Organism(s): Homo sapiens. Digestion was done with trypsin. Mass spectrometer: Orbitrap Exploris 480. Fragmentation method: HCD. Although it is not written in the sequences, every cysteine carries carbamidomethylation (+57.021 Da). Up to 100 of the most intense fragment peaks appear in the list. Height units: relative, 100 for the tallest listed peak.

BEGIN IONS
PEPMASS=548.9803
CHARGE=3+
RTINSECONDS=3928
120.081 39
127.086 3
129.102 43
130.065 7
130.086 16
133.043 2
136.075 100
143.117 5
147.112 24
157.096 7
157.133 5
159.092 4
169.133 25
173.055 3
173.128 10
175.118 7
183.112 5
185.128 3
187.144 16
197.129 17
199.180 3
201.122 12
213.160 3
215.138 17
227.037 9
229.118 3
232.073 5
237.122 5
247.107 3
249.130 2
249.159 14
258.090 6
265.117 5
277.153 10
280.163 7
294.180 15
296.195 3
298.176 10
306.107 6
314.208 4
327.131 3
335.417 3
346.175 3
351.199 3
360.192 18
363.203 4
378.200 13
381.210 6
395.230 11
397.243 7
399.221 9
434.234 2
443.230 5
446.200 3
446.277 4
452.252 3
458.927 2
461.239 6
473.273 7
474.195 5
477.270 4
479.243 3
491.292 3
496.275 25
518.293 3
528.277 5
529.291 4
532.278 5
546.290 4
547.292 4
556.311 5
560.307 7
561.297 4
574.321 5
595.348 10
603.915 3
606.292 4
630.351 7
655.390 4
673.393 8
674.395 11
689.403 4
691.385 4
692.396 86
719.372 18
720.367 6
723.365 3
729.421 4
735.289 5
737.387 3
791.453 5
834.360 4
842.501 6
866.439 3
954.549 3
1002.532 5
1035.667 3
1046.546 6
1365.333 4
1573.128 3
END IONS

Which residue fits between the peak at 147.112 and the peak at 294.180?
The gap is 147.068, which matches phenylalanine (F), residue mass 147.068.

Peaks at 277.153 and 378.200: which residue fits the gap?
The residue matching the gap of 101.047 is threonine (T), residue mass 101.048.

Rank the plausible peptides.
LYTLVTYVPVTTFK
Certainty: high

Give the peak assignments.
120.081: Imm-F, 129.102: y(1)-18, 130.086: y(1)-17, 136.075: Imm-Y, 147.112: y(1), 169.133: VP-28 internal, 173.128: VT-28 internal, 183.112: VT-18 internal, 187.144: TL-28 internal, 197.129: VP internal, 201.122: VT internal, 213.160: LV internal, 215.138: TL internal, 237.122: YT-28 internal, 247.107: YT-18 internal, 249.159: a(2), 265.117: YT internal, 277.153: b(2), 294.180: y(2), 296.195: VPV internal, 298.176: y(5)(2+), 314.208: TLV internal, 360.192: b(3)-18, 378.200: b(3), 395.230: y(3), 397.243: VPVT internal, 399.221: PVTT internal, 461.239: TYVP internal, 473.273: b(4)-18, 477.270: YTLV internal, 479.243: y(4)-17, 491.292: b(4), 496.275: y(4), 546.290: PVTTF internal, 595.348: y(5), 673.393: b(6)-18, 674.395: y(6)-18, 692.396: y(6), 791.453: y(7)

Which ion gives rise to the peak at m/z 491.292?
mz=491.292; ion=b(4); description=the first 4 residues (LYTL), charge 1+

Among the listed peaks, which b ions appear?
b2, b3 and b4.

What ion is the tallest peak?
At m/z 136.075: Imm-Y, corresponding to the immonium ion of tyrosine.

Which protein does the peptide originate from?
Large ribosomal subunit protein eL31 (RPL31, P62899), residues 102 to 115.